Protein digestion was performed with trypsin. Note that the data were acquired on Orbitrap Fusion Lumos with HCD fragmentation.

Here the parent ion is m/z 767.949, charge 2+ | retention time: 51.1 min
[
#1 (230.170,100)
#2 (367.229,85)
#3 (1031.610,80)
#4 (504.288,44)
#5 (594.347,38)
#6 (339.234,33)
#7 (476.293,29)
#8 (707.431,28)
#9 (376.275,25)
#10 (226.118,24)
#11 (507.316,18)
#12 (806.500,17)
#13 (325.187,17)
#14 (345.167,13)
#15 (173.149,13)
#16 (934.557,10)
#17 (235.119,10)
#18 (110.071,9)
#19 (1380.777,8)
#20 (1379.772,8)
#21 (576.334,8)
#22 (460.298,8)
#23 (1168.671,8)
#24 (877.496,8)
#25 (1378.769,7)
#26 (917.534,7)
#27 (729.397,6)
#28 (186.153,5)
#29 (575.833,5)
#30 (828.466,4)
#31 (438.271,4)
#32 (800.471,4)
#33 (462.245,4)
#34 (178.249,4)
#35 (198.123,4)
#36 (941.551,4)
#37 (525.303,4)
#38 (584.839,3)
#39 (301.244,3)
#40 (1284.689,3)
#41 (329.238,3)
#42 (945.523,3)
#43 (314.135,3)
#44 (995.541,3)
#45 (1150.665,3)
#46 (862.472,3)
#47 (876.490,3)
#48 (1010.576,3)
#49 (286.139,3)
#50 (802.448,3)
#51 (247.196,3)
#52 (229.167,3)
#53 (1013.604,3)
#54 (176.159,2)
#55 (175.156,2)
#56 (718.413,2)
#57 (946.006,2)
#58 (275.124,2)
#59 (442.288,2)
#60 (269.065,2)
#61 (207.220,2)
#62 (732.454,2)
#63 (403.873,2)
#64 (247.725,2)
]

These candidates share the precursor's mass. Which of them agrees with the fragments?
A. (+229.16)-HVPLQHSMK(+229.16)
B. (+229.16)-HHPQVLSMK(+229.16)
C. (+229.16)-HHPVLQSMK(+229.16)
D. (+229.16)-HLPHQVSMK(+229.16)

B

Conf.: secure, 99%
Peaks accounted for:
376.275: y1
507.316: y2
594.347: y3
707.431: y4
806.500: y5
934.557: y6
1031.610: y7
1168.671: y8
584.839: y8^2+
367.229: b1
504.288: b2
729.397: b4
828.466: b5
941.551: b6
576.334: y3-18
917.534: y6-17
1013.604: y7-18
1150.665: y8-18
575.833: y8-18^2+
1010.576: b7-18
339.234: a1
476.293: a2
800.471: a5
198.123: int. PQ-28
226.118: int. PQ
235.119: int. HP
325.187: int. PQV
438.271: int. PQVL
462.245: int. HPQV
525.303: int. PQVLS
110.071: H immonium
230.170: cleaved tag